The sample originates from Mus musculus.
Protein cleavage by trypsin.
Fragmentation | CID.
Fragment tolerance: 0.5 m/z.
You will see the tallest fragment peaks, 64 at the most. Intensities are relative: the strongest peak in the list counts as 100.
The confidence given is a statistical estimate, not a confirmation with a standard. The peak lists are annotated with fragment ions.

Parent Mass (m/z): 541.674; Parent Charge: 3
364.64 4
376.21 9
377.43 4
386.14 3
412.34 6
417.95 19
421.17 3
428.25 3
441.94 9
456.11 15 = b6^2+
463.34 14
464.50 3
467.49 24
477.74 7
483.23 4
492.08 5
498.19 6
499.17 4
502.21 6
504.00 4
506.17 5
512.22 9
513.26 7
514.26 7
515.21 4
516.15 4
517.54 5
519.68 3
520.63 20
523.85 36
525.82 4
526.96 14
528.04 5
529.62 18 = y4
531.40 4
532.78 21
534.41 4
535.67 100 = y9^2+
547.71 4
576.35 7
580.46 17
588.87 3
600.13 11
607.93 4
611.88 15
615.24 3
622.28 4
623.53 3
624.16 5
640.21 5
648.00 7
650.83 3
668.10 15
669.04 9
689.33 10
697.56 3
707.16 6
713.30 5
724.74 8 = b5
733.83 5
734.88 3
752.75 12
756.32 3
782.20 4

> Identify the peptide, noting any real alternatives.
[+229.1629]-RPALGWLAQLLR - 99%

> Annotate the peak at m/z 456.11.
m/z 456.11 is labelled b6^2+, which refers to the first 6 residues (RPALGW), charge 2+.

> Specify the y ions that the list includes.
y4 and y9.